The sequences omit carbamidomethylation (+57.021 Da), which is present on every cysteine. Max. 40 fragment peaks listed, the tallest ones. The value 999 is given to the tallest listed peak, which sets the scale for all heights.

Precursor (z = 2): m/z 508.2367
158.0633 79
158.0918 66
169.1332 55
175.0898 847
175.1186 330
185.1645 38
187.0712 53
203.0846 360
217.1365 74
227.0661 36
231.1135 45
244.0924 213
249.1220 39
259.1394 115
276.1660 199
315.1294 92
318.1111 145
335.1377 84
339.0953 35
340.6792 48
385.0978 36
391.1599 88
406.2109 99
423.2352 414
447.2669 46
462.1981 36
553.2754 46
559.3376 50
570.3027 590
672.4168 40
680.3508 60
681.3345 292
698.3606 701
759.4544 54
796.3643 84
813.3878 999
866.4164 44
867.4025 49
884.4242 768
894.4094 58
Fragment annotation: 158.09 [y1-NH3]; 175.09 [a2]; 175.12 [y1]; 187.07 [int(AD)]; 203.08 [b2]; 231.11 [int(FT-H2O)]; 244.09 [int(DQ)]; 249.12 [int(FT)]; 259.14 [y2-NH3]; 276.17 [y2]; 315.13 [int(ADQ)]; 318.11 [b3]; 340.68 [y5-H2O++]; 391.16 [int(DQF)]; 406.21 [y3-NH3]; 423.24 [y3]; 462.20 [int(ADQF)]; 553.28 [y4-NH3]; 570.30 [y4]; 680.35 [y5-H2O]; 681.33 [y5-NH3]; 698.36 [y5]; 796.36 [y6-NH3]; 813.39 [y6]; 866.42 [y7-H2O]; 867.40 [y7-NH3]; 884.42 [y7]
Assignment: MADQFFTR
Match probability: 99%
Chemical formula: C45H66N12O13S
Monoisotopic mass: 1014.4593 Da
Error: -0.4 ppm
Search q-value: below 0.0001
Species: Ruegeria pomeroyi

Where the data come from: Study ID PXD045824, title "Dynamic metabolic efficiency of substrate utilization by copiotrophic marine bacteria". Species in the dataset: Alteromonas macleodii and Ruegeria pomeroyi DSS-3. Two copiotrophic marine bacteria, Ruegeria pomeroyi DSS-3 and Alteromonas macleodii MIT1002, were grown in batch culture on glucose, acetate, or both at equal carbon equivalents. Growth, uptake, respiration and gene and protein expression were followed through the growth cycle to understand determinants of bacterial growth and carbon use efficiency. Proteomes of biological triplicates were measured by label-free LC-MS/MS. Conditions of this sample: strain: DSS-3; material: cells; medium: acetate. Digestion was done with trypsin. The mass spectrometer was Orbitrap Fusion.